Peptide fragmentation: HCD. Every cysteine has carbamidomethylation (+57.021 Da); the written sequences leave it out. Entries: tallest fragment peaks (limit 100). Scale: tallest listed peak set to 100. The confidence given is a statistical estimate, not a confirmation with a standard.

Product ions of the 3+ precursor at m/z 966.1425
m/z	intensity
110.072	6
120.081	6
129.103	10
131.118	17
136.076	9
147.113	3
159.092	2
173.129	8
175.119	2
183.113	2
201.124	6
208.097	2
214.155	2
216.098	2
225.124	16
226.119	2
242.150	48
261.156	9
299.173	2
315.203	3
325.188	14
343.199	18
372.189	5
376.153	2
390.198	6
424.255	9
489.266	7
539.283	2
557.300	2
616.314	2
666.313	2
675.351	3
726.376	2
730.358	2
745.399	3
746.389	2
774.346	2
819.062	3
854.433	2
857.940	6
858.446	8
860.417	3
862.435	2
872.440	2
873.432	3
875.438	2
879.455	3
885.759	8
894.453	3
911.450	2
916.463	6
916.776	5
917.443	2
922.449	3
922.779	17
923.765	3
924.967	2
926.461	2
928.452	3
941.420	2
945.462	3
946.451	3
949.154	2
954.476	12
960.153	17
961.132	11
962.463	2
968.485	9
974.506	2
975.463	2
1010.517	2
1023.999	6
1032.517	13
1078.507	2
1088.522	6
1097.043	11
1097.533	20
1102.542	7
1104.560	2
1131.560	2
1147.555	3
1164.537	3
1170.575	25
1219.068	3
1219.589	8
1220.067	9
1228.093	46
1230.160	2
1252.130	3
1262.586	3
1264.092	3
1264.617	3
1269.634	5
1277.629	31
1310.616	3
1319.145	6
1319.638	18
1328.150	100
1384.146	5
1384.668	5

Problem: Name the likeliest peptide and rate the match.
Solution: LQTVDFEQSTEETRKMINAWVENK
How sure: confident

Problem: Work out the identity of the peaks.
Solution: 120.081 (immonium F), 129.103 (y1-H2O), 147.113 (y1), 159.092 (immonium W), 173.129 (internal TV-CO), 183.113 (internal TV-H2O), 201.124 (internal TV), 214.155 (a2), 216.098 (internal QS), 225.124 (b2-NH3), 242.150 (b2), 261.156 (y2), 299.173 (internal INA), 315.203 (a3), 325.188 (b3-H2O), 343.199 (b3), 372.189 (y3-H2O), 390.198 (y3), 424.255 (b4-H2O), 489.266 (y4), 539.283 (b5-H2O), 557.300 (b5), 675.351 (y5), 745.399 (y12 2+), 746.389 (y6), 860.417 (y7), 885.759 (y22 3+), 916.463 (y15-NH3 2+), 924.967 (y15 2+), 928.452 (y23 3+), 960.153 (prec-H2O 3+), 962.463 (b16 2+), 968.485 (y16 2+), 1023.999 (y17-NH3 2+), 1032.517 (y17 2+), 1088.522 (y18-NH3 2+), 1097.043 (y18 2+), 1102.542 (b19-H2O 2+), 1104.560 (y9), 1170.575 (y19 2+), 1219.068 (y20-H2O 2+), 1219.589 (y20-NH3 2+), 1228.093 (y20 2+), 1277.629 (y21 2+), 1319.145 (y22-H2O 2+), 1319.638 (y22-NH3 2+), 1328.150 (y22 2+)